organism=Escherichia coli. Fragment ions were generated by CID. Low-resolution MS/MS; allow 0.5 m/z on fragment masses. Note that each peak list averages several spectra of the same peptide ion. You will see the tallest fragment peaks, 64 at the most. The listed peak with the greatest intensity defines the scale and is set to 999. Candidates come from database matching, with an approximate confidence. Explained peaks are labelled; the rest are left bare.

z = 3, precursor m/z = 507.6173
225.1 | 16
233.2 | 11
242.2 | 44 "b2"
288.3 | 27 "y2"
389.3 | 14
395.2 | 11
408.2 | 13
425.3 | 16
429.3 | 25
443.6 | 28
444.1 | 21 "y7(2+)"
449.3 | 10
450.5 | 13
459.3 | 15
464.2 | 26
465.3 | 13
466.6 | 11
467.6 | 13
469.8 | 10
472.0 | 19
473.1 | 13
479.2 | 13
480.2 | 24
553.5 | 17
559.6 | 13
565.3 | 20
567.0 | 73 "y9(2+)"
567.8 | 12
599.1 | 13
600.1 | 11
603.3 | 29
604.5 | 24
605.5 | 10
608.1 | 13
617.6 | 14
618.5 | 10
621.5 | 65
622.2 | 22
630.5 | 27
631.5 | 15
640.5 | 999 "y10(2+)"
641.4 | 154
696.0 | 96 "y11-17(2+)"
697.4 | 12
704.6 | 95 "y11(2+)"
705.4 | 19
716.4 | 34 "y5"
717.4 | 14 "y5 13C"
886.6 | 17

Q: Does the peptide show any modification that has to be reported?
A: No modification to report.

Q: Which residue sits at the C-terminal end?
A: R, that is, arginine.

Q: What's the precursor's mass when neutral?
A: In daltons, 1519.830, from (m/z − 1.00728) × 3.

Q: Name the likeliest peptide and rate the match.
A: IQFFVAVYQHLR (99%)

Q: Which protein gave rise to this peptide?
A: Chromosome partition protein MukB (mukB, P22523), residues 1184 to 1195.

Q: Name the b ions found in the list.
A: b2.

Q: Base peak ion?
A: The m/z 640.5 peak is y10(2+), meaning the last 10 residues (FFVAVYQHLR), charge 2+.

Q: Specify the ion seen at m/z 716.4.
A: m/z 716.4: y5, the last 5 residues (YQHLR), charge 1+.